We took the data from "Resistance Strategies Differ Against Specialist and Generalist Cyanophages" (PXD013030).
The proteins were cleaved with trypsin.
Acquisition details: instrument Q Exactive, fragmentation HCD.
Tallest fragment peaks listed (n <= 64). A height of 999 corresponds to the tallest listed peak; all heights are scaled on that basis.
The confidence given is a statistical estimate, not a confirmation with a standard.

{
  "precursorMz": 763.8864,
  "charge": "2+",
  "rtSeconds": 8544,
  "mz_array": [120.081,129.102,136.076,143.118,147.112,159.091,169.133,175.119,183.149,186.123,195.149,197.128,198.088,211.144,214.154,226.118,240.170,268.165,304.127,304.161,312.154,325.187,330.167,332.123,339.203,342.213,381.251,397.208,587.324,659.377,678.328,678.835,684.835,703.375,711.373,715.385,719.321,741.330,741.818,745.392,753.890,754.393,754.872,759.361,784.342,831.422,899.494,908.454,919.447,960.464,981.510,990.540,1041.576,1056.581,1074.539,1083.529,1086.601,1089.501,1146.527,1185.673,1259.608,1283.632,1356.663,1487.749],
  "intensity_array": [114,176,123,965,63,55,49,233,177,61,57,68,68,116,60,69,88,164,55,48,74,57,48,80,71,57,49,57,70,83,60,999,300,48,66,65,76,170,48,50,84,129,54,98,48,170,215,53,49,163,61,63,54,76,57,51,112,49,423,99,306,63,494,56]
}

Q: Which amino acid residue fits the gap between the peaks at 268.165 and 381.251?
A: Measured gap 113.086 versus residue mass 113.084: a match to leucine or isoleucine (L/I).

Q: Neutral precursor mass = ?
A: 1525.758 Da = 2 × (m/z − 1.00728).

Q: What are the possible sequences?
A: [+57.0215]-IPLGEEGDELIER
ID confidence: 0.85
Other possibilities: -

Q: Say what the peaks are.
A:
143.118,a1
175.119,y1
183.149,int PL-CO
211.144,int PL
240.170,a2
268.165,b2
304.161,y2
381.251,b3
397.208,int PLGE
659.377,y5
678.835,y12^2
831.422,y7
960.464,y8
1089.501,y9
1146.527,y10
1259.608,y11
1356.663,y12